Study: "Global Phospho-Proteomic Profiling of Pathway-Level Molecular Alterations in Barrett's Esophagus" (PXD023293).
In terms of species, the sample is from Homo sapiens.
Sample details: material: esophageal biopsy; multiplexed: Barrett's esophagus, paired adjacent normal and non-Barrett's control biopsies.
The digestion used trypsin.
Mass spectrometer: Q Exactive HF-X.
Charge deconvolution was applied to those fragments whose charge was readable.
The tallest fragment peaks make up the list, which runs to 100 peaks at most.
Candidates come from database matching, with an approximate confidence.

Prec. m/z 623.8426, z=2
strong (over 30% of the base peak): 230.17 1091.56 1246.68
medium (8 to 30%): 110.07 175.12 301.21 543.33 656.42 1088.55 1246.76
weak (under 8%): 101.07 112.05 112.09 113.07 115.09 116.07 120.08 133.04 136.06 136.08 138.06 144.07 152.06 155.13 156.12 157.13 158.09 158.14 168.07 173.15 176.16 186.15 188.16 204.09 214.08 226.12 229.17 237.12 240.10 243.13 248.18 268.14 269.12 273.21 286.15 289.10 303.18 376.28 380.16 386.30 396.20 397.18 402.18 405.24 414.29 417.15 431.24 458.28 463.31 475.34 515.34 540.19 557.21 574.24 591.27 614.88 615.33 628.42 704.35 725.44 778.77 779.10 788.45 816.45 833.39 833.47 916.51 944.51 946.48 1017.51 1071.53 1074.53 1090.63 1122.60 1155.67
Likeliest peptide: [TMT6plex]-ALEIC[Carbamidomethyl]GAQR
Confidence: 0.85
PTMs: a TMT 6/10/11-plex tag on the N-terminus and carbamidomethylation on C5; Chemical formula: C49[13C]4H92N15[15N]O16S; Monoisotopic mass: 1245.6702 Da; Precursor mass error: +0.3 ppm; Intensity explained: 57%; Bond coverage: 7 of 8
Fragment matches: immonium Q = 101.07, immonium R-NH3 = 112.09, immonium C(cam) = 133.04, y1-NH3 = 158.09, y1 = 175.12, tag ion = 230.17, a1 = 273.21, y2-NH3 = 286.15, int C[Carbamidomethyl]GA = 289.10, b1 = 301.21, y2 = 303.18, a2 = 386.30, int IC[Carbamidomethyl]GA = 402.18, b2 = 414.29, int C[Carbamidomethyl]GAQ = 417.15, y4 = 431.24, a3 = 515.34, b3 = 543.33, y5-NH3 = 574.24, y5 = 591.27, precursor-NH3^2 = 615.33, a4 = 628.42, b4 = 656.42, y6 = 704.35, a5 = 788.45, b5 = 816.45, y7 = 833.39, a7 = 916.51, b7 = 944.51, y8 = 946.48, precursor = 1246.68